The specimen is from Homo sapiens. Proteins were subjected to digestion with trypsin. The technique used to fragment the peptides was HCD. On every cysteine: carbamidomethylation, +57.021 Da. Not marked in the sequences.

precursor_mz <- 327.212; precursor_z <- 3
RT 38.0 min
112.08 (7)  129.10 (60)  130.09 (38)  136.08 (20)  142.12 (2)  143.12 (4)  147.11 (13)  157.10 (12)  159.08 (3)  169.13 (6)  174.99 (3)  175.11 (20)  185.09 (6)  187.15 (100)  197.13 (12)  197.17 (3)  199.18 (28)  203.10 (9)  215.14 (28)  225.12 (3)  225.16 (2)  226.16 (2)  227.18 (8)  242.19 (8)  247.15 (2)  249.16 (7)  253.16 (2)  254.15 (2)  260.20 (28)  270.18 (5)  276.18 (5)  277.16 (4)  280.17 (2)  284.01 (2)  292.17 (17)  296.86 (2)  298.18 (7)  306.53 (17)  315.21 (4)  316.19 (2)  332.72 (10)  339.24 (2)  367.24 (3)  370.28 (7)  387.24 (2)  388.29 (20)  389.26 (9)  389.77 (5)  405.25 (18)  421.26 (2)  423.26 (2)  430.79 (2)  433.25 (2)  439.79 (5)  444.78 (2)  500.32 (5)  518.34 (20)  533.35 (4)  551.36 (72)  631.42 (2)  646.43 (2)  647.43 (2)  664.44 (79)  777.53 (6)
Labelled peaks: y1 +K = 147.11 | y2 +L = 260.20 | y3 +K = 388.29 | y4 +Y = 551.36 | y4²⁺ = 276.18 | y5 +L = 664.44 | y5²⁺ = 332.72 | y6 +L = 777.53 | y7²⁺ +T = 439.79 | b2 +TT = 203.10 | b3 +L = 316.19 | y1-H2O = 129.10 | y1-NH3 = 130.09 | y2-H2O = 242.19 | y3-H2O = 370.28 | y4-H2O = 533.35 | y7-H2O²⁺ = 430.79 | b2-H2O = 185.09 | b3-H2O = 298.18 | a2 = 175.11 | TL-CO internal = 187.15 | TL-H2O internal = 197.13 | LL-CO internal = 199.18 | TL internal = 215.14 | LL internal = 227.18 | LY-CO internal = 249.16 | LY internal = 277.16 | YK internal = 292.17 | LYK internal = 405.25 | LLYK internal = 518.34 | Y immonium = 136.08
Possible sequences:
- TTLLYKLK: medium, 70%
- TTILYKLK: very low, 30%
The I/L forms fit the peaks equally well.